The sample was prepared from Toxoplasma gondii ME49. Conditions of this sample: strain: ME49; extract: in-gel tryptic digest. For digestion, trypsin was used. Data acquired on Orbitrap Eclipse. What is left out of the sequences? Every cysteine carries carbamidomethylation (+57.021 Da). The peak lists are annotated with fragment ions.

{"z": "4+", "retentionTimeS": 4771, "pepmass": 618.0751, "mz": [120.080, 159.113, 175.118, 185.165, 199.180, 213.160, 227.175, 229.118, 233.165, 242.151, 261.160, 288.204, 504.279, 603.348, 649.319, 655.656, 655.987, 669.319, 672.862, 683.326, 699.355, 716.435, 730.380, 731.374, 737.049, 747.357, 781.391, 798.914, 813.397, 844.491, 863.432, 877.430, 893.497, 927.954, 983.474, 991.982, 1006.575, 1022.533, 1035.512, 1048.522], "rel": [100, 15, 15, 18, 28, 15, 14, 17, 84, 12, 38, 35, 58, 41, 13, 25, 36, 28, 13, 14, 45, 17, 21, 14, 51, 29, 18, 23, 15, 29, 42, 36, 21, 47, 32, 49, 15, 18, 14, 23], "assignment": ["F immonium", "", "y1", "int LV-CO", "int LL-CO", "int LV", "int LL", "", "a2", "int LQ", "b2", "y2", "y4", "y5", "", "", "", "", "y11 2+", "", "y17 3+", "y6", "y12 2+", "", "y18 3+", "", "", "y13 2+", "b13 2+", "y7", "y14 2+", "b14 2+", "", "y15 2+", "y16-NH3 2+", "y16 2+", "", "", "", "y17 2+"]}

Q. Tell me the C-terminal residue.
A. R (arginine).

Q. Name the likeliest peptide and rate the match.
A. FLLLQEEHDRQTDQLVSELR
Assignment confidence: almost certain, 99%